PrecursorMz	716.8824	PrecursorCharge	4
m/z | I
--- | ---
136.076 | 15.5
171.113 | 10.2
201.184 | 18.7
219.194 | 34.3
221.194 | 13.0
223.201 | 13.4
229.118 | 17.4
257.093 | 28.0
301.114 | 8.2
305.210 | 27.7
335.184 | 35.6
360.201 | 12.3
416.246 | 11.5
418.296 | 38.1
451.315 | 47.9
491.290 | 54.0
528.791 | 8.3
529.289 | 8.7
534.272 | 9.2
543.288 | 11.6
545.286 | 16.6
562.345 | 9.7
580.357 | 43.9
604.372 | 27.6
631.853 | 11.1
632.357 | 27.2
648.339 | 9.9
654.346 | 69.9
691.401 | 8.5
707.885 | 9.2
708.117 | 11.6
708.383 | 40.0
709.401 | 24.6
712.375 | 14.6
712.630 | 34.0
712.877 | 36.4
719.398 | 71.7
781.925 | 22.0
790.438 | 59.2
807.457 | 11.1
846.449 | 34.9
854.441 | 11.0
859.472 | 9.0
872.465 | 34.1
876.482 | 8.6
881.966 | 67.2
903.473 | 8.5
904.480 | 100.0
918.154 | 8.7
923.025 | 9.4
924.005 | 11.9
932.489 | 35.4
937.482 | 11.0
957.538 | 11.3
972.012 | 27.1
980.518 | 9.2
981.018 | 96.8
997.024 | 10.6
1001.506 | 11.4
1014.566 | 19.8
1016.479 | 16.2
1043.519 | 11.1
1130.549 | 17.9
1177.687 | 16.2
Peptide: [iTRAQ8plex]-WLDANPTAEK[iTRAQ8plex]EEYEEK[iTRAQ8plex] (almost certain, 99%)
Error: -0.1 ppm
Bonds covered: 14 of 15
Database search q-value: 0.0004
Measured neutral mass: 2863.500 Da
Residues whose order the peaks leave open: P6-T7
Fragment ions: b5 (904.48), y11^2 (981.02), b3 (719.40), y11^3 (654.35), y9^2 (881.97), b4 (790.44), b1 (491.29), y1 (451.32), y2 (580.36), precursor-NH3^4 isotope (712.88), y8^2 (846.45), y4 (872.47), precursor-NH3^4 (712.63), tag ion (305.21), b2 (604.37), y11-H2O^2 (972.01), y3 (709.40), y7^2 (781.93), y6 (1130.55), int(LD) (229.12), imm(Y) (136.08), precursor-H2O^4 (712.38), y5 (1001.51), b12^2 (997.02), y2-H2O (562.35), b10-NH3^2 (859.47), a5 (876.48), a3 (691.40), int(DAN) (301.11)

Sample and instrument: Source species: Phaeodactylum tricornutum. The diatom Phaeodactylum tricornutum was grown under varying iron levels over a diel cycle, or under short-term nitrogen changes with different nitrogen sources. The proteome and phosphoproteome were profiled with iTRAQ labelling to find phosphorylation changes tied to nutrient status. Sample details: material: cells. Cleaved with trypsin. MS instrument: LTQ Orbitrap Velos.